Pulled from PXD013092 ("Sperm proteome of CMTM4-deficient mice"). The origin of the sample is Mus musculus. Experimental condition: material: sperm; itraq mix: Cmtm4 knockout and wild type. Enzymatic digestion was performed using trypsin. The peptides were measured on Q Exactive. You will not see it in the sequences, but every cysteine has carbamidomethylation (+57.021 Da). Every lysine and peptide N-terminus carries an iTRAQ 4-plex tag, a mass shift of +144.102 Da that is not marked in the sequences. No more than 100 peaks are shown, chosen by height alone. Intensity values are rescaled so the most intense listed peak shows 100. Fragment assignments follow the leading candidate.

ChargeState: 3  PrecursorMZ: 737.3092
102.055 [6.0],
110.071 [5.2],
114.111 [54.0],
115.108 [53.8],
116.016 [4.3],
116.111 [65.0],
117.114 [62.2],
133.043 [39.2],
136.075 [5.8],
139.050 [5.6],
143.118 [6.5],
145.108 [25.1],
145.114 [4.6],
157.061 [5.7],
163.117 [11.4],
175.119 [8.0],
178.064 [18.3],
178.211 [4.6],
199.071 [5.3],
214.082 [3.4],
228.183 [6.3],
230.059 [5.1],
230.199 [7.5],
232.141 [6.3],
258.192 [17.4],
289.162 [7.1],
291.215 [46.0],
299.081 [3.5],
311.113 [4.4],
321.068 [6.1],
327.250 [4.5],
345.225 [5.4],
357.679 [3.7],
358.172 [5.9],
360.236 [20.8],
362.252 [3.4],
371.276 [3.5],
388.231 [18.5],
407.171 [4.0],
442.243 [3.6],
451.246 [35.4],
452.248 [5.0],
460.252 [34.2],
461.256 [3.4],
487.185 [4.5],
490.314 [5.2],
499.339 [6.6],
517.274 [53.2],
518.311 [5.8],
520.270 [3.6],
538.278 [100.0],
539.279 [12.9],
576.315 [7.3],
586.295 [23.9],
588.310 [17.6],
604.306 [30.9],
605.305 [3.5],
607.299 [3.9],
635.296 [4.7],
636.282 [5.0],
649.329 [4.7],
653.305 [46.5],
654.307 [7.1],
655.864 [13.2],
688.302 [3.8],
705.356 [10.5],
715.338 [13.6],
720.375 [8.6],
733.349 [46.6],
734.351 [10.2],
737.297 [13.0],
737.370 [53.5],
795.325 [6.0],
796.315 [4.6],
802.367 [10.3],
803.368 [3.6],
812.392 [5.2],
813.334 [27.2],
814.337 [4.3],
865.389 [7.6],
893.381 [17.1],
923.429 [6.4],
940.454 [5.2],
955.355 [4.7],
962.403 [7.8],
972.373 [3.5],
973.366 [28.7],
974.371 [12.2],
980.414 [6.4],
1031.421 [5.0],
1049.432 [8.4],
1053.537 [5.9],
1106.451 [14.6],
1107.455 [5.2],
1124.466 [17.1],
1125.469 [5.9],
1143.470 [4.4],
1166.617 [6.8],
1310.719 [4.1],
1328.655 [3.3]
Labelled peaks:
102.055 → imm. E
114.111 → tag reporter
115.108 → tag reporter
116.111 → tag reporter
117.114 → tag reporter
133.043 → imm. C(cam)
145.108 → whole tag
230.199 → a1
258.192 → b1
291.215 → y1
321.068 → internal-CC
345.225 → b2
407.171 → y5++
442.243 → b3-H2O
451.246 → y2
452.248 → y2 iso1
460.252 → b3
461.256 → b3 iso1
487.185 → y6++
517.274 → b4
520.270 → y3-H2O
538.278 → y3
539.279 → y3 iso1
576.315 → a5
586.295 → b5-H2O
604.306 → b5
605.305 → b5 iso1
635.296 → y4-H2O
636.282 → y4-NH3
653.305 → y4
654.307 → y4 iso1
705.356 → a6
715.338 → b6-H2O
733.349 → b6
734.351 → b6 iso1
795.325 → y5-H2O
796.315 → y5-NH3
813.334 → y5
814.337 → y5 iso1
865.389 → a7
893.381 → b7
955.355 → y6-H2O
962.403 → b8-H2O
973.366 → y6
974.371 → y6 iso1
980.414 → b8
1049.432 → b9-H2O
1106.451 → b10-H2O
1107.455 → b10-H2O iso1
1124.466 → b10
1125.469 → b10 iso1
1143.470 → y8
Sequence: LSDGSECSSGICCN(deam)SCK 99%
Mods: deamidation on N14
Calculated mass: 2208.8999 Da
Error: +2.6 ppm
Protein match: Disintegrin and metalloproteinase domain-containing protein 2 (Adam2, Q60718)
Position in protein: 425-441
Observed mass: 2208.906 Da